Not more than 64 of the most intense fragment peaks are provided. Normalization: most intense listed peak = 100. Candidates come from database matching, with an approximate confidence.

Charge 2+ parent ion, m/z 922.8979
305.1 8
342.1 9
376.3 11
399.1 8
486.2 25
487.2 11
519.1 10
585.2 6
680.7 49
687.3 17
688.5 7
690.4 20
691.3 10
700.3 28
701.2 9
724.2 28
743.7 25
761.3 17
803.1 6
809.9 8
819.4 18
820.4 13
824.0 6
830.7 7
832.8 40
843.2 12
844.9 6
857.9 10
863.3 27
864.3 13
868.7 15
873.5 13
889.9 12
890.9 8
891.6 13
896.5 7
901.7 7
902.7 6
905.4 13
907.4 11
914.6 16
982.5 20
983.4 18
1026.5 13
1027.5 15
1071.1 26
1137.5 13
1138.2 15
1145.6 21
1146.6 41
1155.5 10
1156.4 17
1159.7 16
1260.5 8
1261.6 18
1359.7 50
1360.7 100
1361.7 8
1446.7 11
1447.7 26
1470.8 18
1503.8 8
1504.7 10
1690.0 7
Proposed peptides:
  [TMT6plex]-SEMIEYYDVSGC[Carbamidomethyl]Y	very high
Chemical formula: C78[13C]4H118N15[15N]O28S2
Calculated monoisotopic mass: 1843.7847 Da
Bonds covered: 8 of 12
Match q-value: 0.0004
Termini: one end was not made by the enzyme
Stretches of unproven order: S1-I4, C12-Y13
Assignments: [(342.1, "y2"), (399.1, "y3"), (486.2, "y4"), (487.2, "y4 iso1"), (585.2, "y5"), (690.4, "b4"), (691.3, "b4 iso1"), (700.3, "y6"), (701.2, "y6 iso1"), (819.4, "b5"), (863.3, "y7"), (864.3, "y7 iso1"), (982.5, "b6"), (1026.5, "y8"), (1137.5, "y9-18"), (1145.6, "b7"), (1155.5, "y9"), (1260.5, "b8"), (1359.7, "b9"), (1446.7, "b10"), (1503.8, "b11")]

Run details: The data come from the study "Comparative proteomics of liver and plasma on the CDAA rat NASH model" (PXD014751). Origin (species): Rattus norvegicus. Sample conditions: strain: Han Wistar (RjHan:WI); time: 12 weeks on diet; diet: CDAA and CSAA animals mixed in one TMT plex. Digestion: trypsin. Instrument: Orbitrap Fusion Lumos, CID. The fragment scans are low resolution (about ±0.5 m/z).